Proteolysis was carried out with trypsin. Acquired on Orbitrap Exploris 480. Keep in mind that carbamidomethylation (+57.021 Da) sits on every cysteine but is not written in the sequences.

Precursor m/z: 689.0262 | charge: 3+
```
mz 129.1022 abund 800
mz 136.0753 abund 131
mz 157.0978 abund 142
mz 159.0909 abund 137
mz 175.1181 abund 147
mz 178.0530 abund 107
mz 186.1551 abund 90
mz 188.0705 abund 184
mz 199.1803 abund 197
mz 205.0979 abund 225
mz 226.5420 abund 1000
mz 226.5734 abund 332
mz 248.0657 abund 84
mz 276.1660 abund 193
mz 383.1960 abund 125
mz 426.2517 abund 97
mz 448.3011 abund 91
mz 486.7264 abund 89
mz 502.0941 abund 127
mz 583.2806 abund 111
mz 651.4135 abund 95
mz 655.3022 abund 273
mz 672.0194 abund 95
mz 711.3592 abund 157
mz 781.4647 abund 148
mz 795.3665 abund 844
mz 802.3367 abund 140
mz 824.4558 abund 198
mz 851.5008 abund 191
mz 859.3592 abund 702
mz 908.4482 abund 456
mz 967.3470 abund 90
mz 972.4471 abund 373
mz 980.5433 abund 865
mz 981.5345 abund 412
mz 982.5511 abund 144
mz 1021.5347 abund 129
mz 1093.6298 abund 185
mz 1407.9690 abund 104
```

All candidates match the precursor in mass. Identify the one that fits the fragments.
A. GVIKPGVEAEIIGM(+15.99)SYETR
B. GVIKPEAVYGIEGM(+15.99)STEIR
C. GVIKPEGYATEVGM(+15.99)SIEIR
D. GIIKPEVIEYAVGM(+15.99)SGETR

A
Totals of matched b and y ions: 13 for A, 2 for B, 2 for C and 2 for D.

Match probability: 0.99
Fragment matches: 175.1181 -> y(1) | 276.1660 -> y(2) | 655.3022 -> y(5) | 802.3367 -> y(6) | 859.3592 -> y(7) | 972.4471 -> y(8) | 486.7264 -> y(8)^2+ | 157.0978 -> b(2) | 651.4135 -> b(7) | 851.5008 -> b(9) | 426.2517 -> b(9)^2+ | 980.5433 -> b(10) | 1093.6298 -> b(11) | 795.3665 -> y(7)-64 | 908.4482 -> y(8)-64 | 1021.5347 -> y(9)-64 | 129.1022 -> a(2) | 136.0753 -> imm(Y)